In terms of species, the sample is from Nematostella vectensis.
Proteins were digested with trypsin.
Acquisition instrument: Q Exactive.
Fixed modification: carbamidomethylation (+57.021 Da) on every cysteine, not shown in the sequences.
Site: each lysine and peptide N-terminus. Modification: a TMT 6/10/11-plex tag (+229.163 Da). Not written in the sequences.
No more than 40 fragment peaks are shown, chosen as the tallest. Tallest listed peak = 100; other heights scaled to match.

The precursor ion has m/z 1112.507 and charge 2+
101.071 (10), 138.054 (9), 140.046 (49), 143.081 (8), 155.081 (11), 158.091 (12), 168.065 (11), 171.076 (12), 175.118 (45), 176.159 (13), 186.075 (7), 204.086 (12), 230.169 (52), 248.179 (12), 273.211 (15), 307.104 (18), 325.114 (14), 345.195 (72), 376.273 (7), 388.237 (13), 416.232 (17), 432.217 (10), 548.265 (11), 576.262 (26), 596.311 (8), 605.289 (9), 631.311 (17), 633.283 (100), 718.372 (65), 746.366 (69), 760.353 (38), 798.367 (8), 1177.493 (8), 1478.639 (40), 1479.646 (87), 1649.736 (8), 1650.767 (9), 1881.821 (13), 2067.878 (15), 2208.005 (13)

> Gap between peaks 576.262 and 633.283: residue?
The residue matching the gap of 57.021 is glycine (G), residue mass 57.021.

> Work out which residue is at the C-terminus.
R, arginine.

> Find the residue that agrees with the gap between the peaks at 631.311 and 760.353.
The gap comes to 129.042. The residue that fits is glutamate (E), residue mass 129.043.

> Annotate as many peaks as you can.
175.118 is y(1); 432.217 is y(4); 631.311 is y(6); 760.353 is y(7); 1177.493 is y(11); 1478.639 is y(14); 345.195 is b(1); 416.232 is b(2); 576.262 is b(3); 633.283 is b(4); 746.366 is b(5); 158.091 is y(1)-NH3; 388.237 is a(2); 548.265 is a(3); 605.289 is a(4); 718.372 is a(5); 155.081 is internal PG; 101.071 is imm Q; 230.169 is cleaved tag

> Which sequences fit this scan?
1. DACGIPGFTNSDEAQAGER 99%

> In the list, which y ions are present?
y1, y4, y6, y7, y11 and y14.

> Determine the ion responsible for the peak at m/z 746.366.
m/z 746.366 is b(5): the first 5 residues (DACGI), charge 1+.